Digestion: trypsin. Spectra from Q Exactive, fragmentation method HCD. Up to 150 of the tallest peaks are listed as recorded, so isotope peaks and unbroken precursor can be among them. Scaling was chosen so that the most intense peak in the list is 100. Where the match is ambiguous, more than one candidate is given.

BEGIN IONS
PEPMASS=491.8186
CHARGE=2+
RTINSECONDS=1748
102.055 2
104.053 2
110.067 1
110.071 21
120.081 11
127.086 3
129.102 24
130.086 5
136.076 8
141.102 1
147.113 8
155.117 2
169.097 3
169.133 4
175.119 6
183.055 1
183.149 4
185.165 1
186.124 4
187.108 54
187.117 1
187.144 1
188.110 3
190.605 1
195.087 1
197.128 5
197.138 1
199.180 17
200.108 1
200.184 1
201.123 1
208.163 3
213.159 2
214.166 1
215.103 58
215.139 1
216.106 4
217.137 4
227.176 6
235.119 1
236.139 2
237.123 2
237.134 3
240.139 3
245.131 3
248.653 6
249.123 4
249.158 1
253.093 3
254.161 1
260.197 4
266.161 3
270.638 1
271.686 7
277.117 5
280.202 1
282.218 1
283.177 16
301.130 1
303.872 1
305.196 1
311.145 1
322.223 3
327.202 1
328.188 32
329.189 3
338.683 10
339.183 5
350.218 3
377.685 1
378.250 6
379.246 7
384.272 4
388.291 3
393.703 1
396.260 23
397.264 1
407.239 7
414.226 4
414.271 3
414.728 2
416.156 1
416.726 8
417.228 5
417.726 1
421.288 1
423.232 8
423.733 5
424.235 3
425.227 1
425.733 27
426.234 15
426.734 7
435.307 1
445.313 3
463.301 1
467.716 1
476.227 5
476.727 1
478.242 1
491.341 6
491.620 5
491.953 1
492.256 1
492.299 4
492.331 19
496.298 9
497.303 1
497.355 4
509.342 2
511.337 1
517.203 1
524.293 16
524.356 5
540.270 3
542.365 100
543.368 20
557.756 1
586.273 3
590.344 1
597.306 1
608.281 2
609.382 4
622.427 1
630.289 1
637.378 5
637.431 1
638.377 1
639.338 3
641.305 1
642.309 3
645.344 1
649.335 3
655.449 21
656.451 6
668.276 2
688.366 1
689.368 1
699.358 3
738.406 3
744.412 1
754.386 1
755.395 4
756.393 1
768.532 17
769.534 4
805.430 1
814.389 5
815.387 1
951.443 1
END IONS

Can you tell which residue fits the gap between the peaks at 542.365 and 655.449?
The separation is 113.084, consistent with leucine or isoleucine (L/I) at residue mass 113.084.

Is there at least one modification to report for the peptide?
No modifications to list.

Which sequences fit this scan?
DVLIPGKLK
Confidence in the match: high

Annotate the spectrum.
129.102 (y(1)-H2O), 130.086 (y(1)-NH3), 147.113 (y(1)), 185.165 (internal VL-CO), 186.124 (internal GK), 187.108 (a(2)), 188.110 (a(2) 13C), 199.180 (internal LI-CO), 200.184 (internal LI-CO 13C), 213.159 (internal VL), 215.103 (b(2)), 216.106 (b(2) 13C), 227.176 (internal LI), 260.197 (y(2)), 271.686 (y(5)(2+)), 283.177 (internal PGK), 328.188 (b(3)), 329.189 (b(3) 13C), 388.291 (y(3)), 396.260 (internal IPGK), 397.264 (internal IPGK 13C), 445.313 (y(4)), 542.365 (y(5)), 543.368 (y(5) 13C), 655.449 (y(6)), 656.451 (y(6) 13C), 768.532 (y(7)), 769.534 (y(7) 13C)

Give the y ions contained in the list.
y1, y2, y3, y4, y5, y6 and y7.

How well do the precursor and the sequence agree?
Error in ppm: +0.4 (calculated m/z 491.8184).